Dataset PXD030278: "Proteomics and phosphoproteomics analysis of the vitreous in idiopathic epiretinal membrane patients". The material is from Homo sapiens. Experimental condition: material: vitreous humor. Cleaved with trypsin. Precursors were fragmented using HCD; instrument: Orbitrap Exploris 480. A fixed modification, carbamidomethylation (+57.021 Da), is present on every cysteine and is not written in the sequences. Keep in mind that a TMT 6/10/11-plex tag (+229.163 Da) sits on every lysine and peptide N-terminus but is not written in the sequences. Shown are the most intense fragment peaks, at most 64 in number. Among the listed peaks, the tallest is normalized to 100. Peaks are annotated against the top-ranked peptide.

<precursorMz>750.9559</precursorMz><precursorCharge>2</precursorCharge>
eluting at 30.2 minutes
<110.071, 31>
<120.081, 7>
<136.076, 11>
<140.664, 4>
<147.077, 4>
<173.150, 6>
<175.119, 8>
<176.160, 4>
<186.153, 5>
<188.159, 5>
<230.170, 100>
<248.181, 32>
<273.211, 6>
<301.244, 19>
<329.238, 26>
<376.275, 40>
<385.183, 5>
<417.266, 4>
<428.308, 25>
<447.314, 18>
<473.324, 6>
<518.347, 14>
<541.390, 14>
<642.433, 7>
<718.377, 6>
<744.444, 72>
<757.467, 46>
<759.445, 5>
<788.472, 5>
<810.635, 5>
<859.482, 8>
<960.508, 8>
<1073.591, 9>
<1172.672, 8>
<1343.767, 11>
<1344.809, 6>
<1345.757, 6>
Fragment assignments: 376.275: y1+ | 447.314: y2+ | 518.347: y3+ | 744.444: y5+ | 859.482: y6+ | 960.508: y7+ | 1073.591: y8+ | 1172.672: y9+ | 329.238: b1+ | 428.308: b2+ | 541.390: b3+ | 642.433: b4+ | 757.467: b5+ | 301.244: a1+ | 230.170: intact tag
First choice: VVLTDPEAAK - 99%
Modifications: only the fixed ones; Calculated monoisotopic mass: 1499.8965 Da; Precursor error: +0.5 ppm; Bonds covered: 8 of 9; Protein: Lysosomal acid glucosylceramidase (GBA1, P04062); Organism: Homo sapiens; Measured neutral mass: 1499.897 Da; Residues whose order the peaks leave open: P6-E7